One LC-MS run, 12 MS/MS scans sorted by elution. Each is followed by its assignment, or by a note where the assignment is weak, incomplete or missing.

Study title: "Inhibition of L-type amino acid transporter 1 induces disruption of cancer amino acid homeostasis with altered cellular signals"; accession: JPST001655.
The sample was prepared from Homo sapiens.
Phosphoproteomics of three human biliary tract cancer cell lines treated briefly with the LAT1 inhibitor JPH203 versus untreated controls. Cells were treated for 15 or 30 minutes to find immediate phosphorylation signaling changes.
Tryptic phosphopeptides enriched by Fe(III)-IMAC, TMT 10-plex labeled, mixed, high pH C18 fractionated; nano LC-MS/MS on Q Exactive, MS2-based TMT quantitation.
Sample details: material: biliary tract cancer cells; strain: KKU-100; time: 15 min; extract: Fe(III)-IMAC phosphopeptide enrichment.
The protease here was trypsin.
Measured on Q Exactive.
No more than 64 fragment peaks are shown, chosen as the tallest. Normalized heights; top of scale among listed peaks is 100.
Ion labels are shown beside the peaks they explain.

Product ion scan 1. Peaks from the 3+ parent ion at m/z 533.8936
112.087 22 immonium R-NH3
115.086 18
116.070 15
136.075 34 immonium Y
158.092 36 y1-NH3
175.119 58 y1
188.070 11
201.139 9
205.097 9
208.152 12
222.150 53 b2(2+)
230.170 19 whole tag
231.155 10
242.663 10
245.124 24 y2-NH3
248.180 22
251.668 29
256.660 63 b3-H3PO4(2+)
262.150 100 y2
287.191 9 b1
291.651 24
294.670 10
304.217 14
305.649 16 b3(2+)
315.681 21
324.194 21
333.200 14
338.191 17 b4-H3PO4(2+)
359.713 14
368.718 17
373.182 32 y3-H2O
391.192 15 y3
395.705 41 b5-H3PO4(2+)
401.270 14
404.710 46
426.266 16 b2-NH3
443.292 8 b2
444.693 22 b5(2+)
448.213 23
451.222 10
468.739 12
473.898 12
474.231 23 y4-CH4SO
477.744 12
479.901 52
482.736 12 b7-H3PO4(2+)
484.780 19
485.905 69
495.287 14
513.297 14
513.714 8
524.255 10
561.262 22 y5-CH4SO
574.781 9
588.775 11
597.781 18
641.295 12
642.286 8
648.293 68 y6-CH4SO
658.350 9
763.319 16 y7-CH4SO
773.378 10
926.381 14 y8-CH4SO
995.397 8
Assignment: (+229.16)-GRS(+79.97)YDSSM(+15.99)ESR [98%]

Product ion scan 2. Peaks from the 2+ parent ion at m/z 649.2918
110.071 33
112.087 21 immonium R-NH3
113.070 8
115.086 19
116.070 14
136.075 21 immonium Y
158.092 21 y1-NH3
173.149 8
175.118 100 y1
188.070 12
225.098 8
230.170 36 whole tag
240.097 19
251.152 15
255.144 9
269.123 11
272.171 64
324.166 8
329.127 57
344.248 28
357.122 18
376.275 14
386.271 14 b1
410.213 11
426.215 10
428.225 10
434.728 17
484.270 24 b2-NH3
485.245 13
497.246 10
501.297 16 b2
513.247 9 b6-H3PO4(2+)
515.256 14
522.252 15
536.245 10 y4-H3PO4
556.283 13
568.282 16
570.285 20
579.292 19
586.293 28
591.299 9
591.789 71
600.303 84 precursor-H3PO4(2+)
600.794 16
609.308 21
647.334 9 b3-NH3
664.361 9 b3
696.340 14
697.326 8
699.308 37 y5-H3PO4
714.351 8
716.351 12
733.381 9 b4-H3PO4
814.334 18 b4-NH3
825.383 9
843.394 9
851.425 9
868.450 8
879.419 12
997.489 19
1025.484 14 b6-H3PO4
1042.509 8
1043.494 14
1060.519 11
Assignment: (+229.16)-RDYS(+79.97)YER [98%]

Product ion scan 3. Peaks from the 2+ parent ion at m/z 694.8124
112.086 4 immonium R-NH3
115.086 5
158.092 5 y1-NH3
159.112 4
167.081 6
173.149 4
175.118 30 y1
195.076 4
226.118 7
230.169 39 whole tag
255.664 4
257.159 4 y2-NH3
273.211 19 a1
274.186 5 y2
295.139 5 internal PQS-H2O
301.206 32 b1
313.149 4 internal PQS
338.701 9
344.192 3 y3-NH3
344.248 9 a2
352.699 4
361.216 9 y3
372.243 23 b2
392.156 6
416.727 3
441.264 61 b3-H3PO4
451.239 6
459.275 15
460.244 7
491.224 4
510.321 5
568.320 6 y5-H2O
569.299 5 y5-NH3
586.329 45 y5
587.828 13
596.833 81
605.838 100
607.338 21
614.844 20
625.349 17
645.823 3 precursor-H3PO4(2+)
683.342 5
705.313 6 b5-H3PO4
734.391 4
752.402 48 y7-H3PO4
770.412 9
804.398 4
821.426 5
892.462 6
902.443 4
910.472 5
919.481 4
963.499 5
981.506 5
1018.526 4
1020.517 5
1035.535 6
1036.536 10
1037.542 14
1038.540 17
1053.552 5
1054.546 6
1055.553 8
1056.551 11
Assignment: (+229.16)-AAS(+79.97)PS(+79.97)PQSVR [99%]

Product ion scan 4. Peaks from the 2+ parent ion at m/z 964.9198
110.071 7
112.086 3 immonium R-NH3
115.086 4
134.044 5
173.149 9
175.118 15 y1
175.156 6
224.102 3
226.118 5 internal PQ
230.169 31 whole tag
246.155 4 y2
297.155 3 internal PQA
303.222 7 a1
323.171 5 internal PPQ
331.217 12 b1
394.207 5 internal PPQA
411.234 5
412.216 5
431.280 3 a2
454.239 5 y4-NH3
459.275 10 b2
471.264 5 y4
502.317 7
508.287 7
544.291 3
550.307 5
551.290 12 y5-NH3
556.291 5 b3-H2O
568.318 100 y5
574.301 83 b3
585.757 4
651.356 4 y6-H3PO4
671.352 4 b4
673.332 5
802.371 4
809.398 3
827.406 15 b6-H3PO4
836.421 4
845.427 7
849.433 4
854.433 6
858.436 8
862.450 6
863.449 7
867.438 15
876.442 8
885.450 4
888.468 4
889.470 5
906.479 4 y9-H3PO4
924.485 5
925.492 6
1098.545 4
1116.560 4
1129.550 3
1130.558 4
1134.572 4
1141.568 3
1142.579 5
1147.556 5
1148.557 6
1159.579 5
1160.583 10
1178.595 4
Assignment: (+229.16)-TQDPSS(+79.97)PGTT(+79.97)PPQAR [70%]; else (+229.16)-TQDPS(+79.97)SPGTT(+79.97)PPQAR [20%]

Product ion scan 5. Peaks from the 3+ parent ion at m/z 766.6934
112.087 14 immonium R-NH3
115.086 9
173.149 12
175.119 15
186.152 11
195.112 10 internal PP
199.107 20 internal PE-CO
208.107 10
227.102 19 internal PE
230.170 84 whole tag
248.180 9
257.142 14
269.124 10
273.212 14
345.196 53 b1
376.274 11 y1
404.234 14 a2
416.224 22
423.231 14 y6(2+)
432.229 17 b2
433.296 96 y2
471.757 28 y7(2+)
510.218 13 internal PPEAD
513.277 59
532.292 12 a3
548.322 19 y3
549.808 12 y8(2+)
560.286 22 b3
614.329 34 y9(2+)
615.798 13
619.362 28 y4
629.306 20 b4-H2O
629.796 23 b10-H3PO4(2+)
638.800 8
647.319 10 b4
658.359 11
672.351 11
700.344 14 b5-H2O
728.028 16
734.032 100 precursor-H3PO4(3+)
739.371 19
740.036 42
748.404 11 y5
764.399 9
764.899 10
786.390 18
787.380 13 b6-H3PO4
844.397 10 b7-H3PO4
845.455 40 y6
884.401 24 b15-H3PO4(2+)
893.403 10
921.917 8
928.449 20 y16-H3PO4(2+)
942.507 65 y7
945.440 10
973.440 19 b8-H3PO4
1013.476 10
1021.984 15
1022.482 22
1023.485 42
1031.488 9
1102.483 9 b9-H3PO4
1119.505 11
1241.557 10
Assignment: (+229.16)-DSQSAS(+79.97)GEERPPEADGK(+229.16) [75%]; else (+229.16)-DSQS(+79.97)ASGEERPPEADGK(+229.16) [25%]

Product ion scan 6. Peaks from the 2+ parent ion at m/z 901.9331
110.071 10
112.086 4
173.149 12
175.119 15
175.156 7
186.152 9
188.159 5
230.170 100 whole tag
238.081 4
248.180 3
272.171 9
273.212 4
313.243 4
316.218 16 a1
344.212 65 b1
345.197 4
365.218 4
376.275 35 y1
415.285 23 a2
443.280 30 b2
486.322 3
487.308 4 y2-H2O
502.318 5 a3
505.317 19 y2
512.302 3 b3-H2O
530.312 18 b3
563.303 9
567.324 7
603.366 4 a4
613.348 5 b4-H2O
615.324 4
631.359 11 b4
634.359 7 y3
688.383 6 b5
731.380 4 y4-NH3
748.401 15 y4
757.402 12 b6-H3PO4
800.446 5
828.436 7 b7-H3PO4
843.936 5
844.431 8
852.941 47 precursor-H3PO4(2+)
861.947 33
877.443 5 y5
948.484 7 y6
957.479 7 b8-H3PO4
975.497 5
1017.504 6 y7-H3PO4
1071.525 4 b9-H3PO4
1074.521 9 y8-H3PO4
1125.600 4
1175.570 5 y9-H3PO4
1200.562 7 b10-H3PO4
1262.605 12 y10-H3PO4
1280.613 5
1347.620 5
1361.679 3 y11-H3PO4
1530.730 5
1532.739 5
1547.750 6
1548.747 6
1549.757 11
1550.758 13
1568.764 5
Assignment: (+229.16)-NVSTGS(+79.97)AENEEK(+229.16) [99%]

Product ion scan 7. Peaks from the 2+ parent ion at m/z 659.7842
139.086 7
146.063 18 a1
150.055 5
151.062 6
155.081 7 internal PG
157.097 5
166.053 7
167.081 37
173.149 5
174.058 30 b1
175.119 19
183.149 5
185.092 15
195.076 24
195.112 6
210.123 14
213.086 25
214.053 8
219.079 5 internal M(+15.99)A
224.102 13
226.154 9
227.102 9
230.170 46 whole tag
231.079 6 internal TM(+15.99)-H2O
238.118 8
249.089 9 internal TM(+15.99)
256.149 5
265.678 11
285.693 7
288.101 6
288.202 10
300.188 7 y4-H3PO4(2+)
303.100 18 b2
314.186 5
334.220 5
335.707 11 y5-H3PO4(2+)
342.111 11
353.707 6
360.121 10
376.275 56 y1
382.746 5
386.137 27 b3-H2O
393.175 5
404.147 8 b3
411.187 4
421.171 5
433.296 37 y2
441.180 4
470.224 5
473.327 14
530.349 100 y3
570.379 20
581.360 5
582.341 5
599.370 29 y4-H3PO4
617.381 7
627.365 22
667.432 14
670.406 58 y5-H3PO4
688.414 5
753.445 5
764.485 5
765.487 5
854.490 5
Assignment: (+42.01)-METM(+15.99)AS(+79.97)PGK(+229.16) [98%]

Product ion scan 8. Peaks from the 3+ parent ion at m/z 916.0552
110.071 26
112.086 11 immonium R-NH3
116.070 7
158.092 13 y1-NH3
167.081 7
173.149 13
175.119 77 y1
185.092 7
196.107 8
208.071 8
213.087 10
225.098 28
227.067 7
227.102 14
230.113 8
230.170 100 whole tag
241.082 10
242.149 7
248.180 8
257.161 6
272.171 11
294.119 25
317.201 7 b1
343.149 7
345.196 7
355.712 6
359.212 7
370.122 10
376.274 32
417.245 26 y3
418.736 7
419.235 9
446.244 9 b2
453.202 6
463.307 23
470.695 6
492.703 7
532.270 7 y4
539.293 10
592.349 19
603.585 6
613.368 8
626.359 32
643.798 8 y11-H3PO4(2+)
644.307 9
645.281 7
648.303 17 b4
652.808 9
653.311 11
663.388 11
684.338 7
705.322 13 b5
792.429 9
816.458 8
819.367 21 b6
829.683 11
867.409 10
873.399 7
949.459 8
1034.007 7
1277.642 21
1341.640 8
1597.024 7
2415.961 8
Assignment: (+229.16)-SESDGNPTTEDESSRS(+79.97)PEDLER [40%]; else (+229.16)-SESDGNPTTEDES(+79.97)SRSPEDLER [15%]; else (+229.16)-SESDGNPTTEDESS(+79.97)RSPEDLER [10%]; else (+229.16)-SESDGNPTT(+79.97)EDESSRSPEDLER [10%]

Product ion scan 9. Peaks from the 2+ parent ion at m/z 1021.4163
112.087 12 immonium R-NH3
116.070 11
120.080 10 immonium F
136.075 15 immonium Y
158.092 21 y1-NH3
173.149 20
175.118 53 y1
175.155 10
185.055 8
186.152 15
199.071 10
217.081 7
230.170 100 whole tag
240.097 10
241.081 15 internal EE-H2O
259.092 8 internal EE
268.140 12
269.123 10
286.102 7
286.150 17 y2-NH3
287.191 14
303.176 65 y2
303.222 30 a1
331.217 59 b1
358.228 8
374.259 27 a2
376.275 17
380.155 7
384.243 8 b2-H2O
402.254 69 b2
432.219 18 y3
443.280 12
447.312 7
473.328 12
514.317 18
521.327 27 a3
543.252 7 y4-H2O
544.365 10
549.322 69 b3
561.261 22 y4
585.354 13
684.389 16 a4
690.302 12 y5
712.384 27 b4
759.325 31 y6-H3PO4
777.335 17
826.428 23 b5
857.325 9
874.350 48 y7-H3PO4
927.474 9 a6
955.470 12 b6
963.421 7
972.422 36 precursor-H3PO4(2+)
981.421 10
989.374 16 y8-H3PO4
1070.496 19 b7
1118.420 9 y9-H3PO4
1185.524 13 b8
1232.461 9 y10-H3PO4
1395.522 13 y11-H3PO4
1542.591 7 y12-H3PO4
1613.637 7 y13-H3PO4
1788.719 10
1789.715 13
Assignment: (+229.16)-TAFYNEDDS(+79.97)EEEQR [99%]

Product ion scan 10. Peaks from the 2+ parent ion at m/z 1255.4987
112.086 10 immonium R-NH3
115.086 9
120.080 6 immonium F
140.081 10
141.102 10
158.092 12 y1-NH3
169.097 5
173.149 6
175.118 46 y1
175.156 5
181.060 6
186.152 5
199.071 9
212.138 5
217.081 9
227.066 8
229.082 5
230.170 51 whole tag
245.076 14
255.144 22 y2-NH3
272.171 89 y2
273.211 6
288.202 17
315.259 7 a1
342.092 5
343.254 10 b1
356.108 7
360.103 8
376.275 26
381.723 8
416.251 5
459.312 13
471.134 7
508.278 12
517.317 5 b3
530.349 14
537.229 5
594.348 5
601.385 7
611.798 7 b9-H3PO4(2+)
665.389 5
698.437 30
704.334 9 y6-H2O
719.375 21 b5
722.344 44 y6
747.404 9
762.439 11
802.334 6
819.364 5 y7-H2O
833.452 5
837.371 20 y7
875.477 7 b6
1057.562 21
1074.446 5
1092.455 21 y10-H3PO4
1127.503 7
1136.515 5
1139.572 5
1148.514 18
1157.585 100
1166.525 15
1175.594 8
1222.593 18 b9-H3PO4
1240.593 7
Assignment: (+229.16)-LSSSDRYS(+79.97)DAS(+79.97)DDSFSEPR [98%]

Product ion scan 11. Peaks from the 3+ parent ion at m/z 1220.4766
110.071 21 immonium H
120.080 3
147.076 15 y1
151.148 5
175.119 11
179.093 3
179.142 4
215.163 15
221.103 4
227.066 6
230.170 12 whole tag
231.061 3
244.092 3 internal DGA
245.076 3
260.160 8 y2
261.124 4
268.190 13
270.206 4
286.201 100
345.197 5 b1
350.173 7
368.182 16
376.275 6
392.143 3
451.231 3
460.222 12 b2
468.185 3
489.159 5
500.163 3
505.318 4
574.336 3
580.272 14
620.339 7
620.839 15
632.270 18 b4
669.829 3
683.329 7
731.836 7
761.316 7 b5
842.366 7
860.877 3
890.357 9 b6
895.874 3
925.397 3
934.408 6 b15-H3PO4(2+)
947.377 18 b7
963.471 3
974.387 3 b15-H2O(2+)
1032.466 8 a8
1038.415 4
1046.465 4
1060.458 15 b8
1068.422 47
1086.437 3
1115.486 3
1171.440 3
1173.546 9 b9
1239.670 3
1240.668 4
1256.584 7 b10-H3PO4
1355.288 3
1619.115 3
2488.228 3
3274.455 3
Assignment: (+229.16)-DDGDEEGLLT(+79.97)HSEEELEHS(+79.97)QDTDADDGALQ [20%]; else (+229.16)-DDGDEEGLLT(+79.97)HS(+79.97)EEELEHSQDTDADDGALQ [20%]; else (+229.16)-DDGDEEGLLTHS(+79.97)EEELEHS(+79.97)QDTDADDGALQ [20%]; else (+229.16)-DDGDEEGLLT(+79.97)HSEEELEHSQDT(+79.97)DADDGALQ [15%]

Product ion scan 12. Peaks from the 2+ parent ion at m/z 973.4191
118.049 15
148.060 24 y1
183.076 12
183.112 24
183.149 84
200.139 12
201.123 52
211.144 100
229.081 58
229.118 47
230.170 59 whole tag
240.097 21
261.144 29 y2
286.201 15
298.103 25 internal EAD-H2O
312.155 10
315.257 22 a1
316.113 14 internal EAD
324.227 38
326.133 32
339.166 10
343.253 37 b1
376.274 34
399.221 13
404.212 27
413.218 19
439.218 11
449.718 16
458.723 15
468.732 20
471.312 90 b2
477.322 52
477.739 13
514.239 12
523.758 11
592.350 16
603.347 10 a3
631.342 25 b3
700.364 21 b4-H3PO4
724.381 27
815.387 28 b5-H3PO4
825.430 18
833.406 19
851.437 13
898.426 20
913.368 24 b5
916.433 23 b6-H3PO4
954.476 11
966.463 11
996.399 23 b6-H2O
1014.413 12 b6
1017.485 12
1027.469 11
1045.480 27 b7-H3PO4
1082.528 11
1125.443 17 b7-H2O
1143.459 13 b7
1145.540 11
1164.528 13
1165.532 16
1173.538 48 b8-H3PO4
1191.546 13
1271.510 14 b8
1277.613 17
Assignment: (+229.16)-LQC(+57.02)S(+79.97)DTEQVEADLE [99%]